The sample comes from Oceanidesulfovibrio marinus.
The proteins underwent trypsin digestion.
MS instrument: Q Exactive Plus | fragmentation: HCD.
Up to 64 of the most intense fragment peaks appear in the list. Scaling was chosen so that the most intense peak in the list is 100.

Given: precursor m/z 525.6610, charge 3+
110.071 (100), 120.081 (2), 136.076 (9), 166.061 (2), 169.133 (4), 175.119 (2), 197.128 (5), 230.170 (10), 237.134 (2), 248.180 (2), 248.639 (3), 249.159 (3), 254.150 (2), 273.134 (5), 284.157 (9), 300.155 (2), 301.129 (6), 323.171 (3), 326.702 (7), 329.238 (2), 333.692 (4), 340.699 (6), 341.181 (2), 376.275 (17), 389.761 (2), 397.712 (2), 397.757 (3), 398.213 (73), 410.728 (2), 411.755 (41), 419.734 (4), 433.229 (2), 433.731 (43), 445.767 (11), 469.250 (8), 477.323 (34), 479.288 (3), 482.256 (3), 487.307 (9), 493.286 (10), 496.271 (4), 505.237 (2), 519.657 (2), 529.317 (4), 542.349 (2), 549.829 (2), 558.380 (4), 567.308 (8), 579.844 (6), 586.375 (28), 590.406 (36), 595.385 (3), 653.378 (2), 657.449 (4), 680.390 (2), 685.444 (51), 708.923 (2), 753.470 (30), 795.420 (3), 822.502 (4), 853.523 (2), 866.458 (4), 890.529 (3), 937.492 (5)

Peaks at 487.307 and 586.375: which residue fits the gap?
The spacing of 99.068 matches valine (V), whose residue mass is 99.068.

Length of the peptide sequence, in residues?
It contains 10 residues.

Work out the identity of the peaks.
- Imm-H, 110.071
- Imm-Y, 136.076
- tag ion, 230.170
- VH internal, 237.134
- HY-28 internal, 273.134
- HY internal, 301.129
- b1, 329.238
- y1, 376.275
- b6^2, 411.755
- y5^2, 445.767
- y2, 477.323
- b3, 487.307
- b7^2, 493.286
- precursor-18^3, 519.657
- b8^2, 549.829
- a4, 558.380
- b4, 586.375
- y3, 590.406
- a5, 657.449
- b5, 685.444
- y4, 753.470
- b6, 822.502
- y5, 890.529

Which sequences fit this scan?
* [+229.1629]-VGTVVHYLTK[+229.1629]	0.99

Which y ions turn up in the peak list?
y1, y2, y3, y4 and y5.

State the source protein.
cytochrome-c3 hydrogenase (DQK91_07030, A0A6P1ZIM3), residues 206 to 215.

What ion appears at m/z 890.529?
The peak at m/z 890.529 is assigned to y5, which represents the last 5 residues (HYLTK), charge 1+.